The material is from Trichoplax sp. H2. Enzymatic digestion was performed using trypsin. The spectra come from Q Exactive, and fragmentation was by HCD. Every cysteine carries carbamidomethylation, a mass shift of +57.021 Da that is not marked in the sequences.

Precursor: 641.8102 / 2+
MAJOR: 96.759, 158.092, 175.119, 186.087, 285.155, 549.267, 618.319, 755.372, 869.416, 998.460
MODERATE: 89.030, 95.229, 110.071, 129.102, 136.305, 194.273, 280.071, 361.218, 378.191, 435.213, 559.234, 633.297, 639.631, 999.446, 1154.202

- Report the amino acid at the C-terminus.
  Arginine [R].

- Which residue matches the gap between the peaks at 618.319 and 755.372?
  Peak-to-peak difference 137.053; matches histidine (H), residue mass 137.059.

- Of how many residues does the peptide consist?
  It contains 12 residues.

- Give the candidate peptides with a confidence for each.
  NAVENHGAESVR, 0.99

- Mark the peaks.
  110.071 = imm(H); 158.092 = a2; 175.119 = y1; 186.087 = b2; 285.155 = b3; 361.218 = y3; 378.191 = y7++; 435.213 = y8++; 549.267 = y10++; 618.319 = y6; 633.297 = precursor-NH3++; 755.372 = y7; 869.416 = y8; 998.460 = y9

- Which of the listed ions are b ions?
  b2 and b3.

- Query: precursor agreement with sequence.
  Calculated m/z: 641.8104; error: -0.3 ppm.